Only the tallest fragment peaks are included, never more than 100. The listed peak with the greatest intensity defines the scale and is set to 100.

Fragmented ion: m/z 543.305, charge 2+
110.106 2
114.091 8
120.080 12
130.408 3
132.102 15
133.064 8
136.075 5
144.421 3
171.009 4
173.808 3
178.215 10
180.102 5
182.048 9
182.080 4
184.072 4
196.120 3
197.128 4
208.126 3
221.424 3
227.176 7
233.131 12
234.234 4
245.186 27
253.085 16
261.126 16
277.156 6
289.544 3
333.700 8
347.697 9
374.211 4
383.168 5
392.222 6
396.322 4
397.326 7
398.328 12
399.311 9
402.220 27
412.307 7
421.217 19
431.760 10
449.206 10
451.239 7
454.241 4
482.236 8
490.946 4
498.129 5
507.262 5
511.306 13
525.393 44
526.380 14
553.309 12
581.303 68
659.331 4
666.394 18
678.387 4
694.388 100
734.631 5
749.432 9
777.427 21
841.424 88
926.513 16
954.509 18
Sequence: (pyro)-QRDVVIM(ox)LL
Confidence: 0.99
PTMs: cyclisation to pyroglutamate on the N-terminus and oxidation on M7 | Explained intensity: 62% | Cleavages seen: 6 of 8 | From protein: Ras-related protein Rab-37 (RAB37, Q96AX2) | Protein's organism: Homo sapiens | Order not shown by the fragments: Q1-D3
Fragment annotation: 132.102 y1 | 245.186 y2 | 392.222 y3 | 383.168 b3 | 482.236 b4 | 581.303 b5 | 694.388 b6 | 347.697 b6++ | 841.424 b7 | 421.217 b7++ | 954.509 b8 | 114.091 y1-H2O | 227.176 y2-H2O | 374.211 y3-H2O | 777.427 b7-CH4SO | 454.241 a4 | 553.309 a5 | 666.394 a6 | 926.513 a8 | 511.306 precursor-CH4SO++ | 233.131 internal IM(ox)-CO | 261.126 internal IM(ox)

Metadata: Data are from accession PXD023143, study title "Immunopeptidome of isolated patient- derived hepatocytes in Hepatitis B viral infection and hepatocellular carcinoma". The sample under study is from Homo sapiens. Sample details: extract: HLA-I bound peptides (immunoprecipitation). A protease was not used on the sample before the peptides were measured. Instrument = Orbitrap Fusion Lumos; fragmentation = HCD.